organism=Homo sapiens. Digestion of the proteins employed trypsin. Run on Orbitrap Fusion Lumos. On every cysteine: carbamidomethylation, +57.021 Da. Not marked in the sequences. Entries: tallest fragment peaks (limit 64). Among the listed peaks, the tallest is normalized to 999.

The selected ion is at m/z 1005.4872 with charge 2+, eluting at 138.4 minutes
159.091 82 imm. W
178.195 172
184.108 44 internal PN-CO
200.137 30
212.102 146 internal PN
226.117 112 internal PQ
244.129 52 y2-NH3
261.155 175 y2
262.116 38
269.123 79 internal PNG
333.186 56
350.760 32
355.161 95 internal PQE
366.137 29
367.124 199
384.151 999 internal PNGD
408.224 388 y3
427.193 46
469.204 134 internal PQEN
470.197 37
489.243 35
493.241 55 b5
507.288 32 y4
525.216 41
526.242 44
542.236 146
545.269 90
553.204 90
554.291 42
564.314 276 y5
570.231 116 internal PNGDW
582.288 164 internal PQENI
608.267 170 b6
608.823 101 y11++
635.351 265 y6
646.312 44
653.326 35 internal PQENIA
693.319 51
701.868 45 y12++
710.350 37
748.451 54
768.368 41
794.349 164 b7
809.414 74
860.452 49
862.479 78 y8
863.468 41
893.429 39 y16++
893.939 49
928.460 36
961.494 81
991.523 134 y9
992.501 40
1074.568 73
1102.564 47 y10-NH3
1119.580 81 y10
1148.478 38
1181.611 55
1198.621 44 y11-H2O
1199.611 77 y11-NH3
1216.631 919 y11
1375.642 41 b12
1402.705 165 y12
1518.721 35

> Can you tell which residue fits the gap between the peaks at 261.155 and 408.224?
The difference is 147.069, which corresponds to phenylalanine (F), residue mass 147.068.

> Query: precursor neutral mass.
2008.960 Da [(m/z − 1.00728) × 2].

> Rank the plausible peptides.
(pyro)-QLPNGDWPQENIAGVFNK (0.99)

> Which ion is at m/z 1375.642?
Assignment for m/z 1375.642: b12, i.e. the first 12 residues (QLPNGDWPQENI), charge 1+.

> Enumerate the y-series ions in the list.
y2, y3, y4, y5, y6, y8, y9, y10, y11, y12 and y16.

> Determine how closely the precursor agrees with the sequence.
The calculated value is m/z 1005.4894, and the resulting error is -2.2 ppm.

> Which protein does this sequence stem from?
Lanosterol synthase (LSS, P48449), residues 681 to 698.